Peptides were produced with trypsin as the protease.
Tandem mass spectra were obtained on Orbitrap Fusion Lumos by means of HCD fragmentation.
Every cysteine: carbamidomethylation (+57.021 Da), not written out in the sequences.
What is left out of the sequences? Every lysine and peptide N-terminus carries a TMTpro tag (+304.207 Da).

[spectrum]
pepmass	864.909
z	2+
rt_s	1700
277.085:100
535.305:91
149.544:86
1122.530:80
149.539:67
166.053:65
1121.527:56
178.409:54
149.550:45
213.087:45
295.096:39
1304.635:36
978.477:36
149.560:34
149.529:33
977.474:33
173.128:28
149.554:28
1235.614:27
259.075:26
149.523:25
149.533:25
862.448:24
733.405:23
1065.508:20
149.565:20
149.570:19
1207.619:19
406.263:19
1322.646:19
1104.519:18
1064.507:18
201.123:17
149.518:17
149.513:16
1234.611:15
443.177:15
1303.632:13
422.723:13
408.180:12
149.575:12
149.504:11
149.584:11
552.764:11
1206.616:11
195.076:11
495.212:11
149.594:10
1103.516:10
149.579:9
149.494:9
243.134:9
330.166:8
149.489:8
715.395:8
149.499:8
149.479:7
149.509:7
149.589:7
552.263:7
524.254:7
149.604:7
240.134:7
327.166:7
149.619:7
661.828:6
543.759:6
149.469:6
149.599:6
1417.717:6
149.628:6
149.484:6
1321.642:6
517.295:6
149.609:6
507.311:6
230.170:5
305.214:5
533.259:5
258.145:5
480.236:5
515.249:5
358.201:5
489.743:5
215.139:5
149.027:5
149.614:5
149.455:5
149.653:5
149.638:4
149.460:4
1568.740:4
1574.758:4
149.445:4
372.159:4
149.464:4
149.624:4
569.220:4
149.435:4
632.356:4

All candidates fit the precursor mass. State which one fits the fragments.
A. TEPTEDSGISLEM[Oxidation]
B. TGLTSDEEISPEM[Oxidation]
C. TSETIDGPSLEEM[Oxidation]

A, i.e. TEPTEDSGISLEM[Oxidation]. For the b and y ions, the match counts are 14 for A, 3 for B and 3 for C.

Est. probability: 0.99
Ion assignments: 166.053 y1, 240.134 SGI-H2O internal, 258.145 SGI internal, 277.085 y2-H2O, 295.096 y2, 305.214 whole tag, 330.166 SLE internal, 406.263 b1, 408.180 y3, 443.177 PTED internal, 495.212 y4, 507.311 a2, 517.295 b2-H2O, 535.305 b2, 632.356 b3, 715.395 b4-H2O, 733.405 b4, 862.448 b5, 977.474 b6, 978.477 b6 M+1, 1064.507 b7, 1065.508 b7 M+1, 1103.516 b8-H2O, 1121.527 b8, 1206.616 a9, 1234.611 b9, 1303.632 b10-H2O, 1321.642 b10